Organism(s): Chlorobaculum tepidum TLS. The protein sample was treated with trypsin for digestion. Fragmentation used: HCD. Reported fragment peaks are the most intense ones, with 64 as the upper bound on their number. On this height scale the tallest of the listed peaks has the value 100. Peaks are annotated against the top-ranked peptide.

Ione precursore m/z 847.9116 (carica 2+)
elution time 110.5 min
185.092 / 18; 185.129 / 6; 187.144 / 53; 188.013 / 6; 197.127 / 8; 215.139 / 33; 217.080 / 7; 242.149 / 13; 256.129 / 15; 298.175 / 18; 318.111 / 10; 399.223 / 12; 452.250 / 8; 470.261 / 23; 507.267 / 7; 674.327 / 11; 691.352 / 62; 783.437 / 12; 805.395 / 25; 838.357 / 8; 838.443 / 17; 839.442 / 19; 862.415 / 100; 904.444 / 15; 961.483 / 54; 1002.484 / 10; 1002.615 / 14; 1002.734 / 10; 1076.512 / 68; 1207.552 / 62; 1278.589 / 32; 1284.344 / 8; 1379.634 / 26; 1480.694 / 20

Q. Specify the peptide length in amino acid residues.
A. 16 residues long.

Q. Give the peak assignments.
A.
mz,ion
507.27,y4
691.35,y6 +PS
805.40,y7 +N
862.42,y8 +G
961.48,y9 +V
1076.51,y10 +D
1207.55,y11 +M
1278.59,y12 +A
1379.63,y13 +T
1480.69,y14 +T
215.14,b2 +TL
674.33,y6-NH3
197.13,b2-H2O
298.18,b3-H2O
399.22,b4-H2O
470.26,b5-H2O
187.14,a2
185.09,internal PS
318.11,internal AMD

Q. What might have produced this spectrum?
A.
* TLTTAMDVGNPSNFAR - 99%

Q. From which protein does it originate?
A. Threonine synthase (thrC, Q8KAW6), residues 299 to 314.

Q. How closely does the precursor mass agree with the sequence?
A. The m/z should be 847.9120 in theory, so the error is -0.4 ppm.

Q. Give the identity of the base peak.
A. The ion observed at m/z 862.415 is y8. It represents the last 8 residues (GNPSNFAR), charge 1+.